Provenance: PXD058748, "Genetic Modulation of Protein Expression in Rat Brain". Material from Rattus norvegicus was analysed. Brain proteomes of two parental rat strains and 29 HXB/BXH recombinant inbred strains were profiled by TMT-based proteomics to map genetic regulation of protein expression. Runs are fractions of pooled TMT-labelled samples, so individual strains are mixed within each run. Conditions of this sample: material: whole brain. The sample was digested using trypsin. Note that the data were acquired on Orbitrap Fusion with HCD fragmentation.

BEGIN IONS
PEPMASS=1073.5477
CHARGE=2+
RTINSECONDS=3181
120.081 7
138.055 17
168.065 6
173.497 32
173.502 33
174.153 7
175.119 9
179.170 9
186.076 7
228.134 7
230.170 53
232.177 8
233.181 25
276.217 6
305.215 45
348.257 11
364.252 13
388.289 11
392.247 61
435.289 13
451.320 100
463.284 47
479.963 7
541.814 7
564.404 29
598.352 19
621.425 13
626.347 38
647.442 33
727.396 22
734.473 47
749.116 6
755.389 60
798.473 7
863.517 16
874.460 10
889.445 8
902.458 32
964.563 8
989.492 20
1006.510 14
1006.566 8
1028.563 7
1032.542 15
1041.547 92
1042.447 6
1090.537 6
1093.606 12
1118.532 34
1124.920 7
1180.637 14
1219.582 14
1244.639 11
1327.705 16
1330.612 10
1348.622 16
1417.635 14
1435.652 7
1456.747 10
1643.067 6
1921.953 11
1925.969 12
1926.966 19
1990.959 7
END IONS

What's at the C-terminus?
K, that is, lysine.

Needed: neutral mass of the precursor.
It is 2145.081 Da, since (m/z − 1.00728) × 2 gives that value.

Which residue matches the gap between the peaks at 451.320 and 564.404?
The distance between the peaks is 113.084, which fits the residue mass of leucine or isoleucine (L/I), 113.084.

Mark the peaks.
y1 +K[TMTpro] 451.320
y2 +L 564.404
y4 +SM[Oxidation] 798.473
y6 +TE 1028.563
y8 +SE 1244.639
b1 +[TMTpro]-S 392.247
b2 +A 463.284
b3 +Y 626.347
b4 +E 755.389
b5 +F 902.458
b6 +S 989.492
b7 +E 1118.532
b8 +T 1219.582
b9 +E 1348.622
b10 +S 1435.652
y3-CH4SO 647.442
y4-CH4SO 734.473
y5-CH4SO 863.517
y6-CH4SO 964.563
y7-CH4SO 1093.606
y8-CH4SO 1180.637
y9-CH4SO 1327.705
y10-CH4SO 1456.747
b9-H2O 1330.612
b10-H2O 1417.635
a1 364.252
a2 435.289
a3 598.352
a4 727.396
a5 874.460
a7 1090.537
p-CH4SO^2 1041.547
imm(F) 120.081
intact tag 305.215

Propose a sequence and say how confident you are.
[TMTpro]-SAYEFSETESM[Oxidation]LK[TMTpro] (confidence 99%)